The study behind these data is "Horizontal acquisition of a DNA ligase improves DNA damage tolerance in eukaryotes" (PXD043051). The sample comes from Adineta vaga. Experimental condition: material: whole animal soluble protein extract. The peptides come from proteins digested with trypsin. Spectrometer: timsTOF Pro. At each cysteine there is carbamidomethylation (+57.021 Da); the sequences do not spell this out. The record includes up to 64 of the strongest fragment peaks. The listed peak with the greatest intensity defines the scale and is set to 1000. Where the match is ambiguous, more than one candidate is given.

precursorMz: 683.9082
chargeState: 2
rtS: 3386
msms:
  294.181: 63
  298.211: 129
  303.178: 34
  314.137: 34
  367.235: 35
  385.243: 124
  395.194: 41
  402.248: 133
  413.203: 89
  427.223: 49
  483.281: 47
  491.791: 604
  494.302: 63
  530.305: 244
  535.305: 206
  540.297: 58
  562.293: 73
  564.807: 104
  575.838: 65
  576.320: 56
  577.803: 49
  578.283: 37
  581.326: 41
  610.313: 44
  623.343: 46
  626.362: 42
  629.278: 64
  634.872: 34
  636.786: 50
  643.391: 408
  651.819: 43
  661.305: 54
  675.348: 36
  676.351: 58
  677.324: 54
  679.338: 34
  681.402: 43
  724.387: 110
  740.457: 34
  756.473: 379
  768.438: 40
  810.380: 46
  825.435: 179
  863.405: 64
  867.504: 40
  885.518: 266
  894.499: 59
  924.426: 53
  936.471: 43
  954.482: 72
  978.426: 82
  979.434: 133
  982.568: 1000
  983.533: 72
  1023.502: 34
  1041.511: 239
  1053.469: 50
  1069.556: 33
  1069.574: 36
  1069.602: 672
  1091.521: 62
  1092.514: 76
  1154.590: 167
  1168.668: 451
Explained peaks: y2 at 303.178, y3 at 402.248, y4 at 530.305, y5 at 643.391, y6 at 756.473, y7 at 885.518, y8 at 982.568, y8 2+ at 491.791, y9 at 1069.602, y9 2+ at 535.305, y10 at 1168.668, b3 at 298.211, b4 at 385.243, y5-NH3 at 626.362, y7-H2O at 867.504, y10-H2O 2+ at 575.838, y10-NH3 2+ at 576.320, b4-H2O at 367.235, internal-SPE at 314.137, internal-VSPE at 413.203, internal-PELLQ at 581.326
First choice: VVVSPELLQVQR
Posterior probability: 0.65
Lower-ranked matches: VVVSPEILQVQR 0.30
The sequence fits with Ile and with Leu.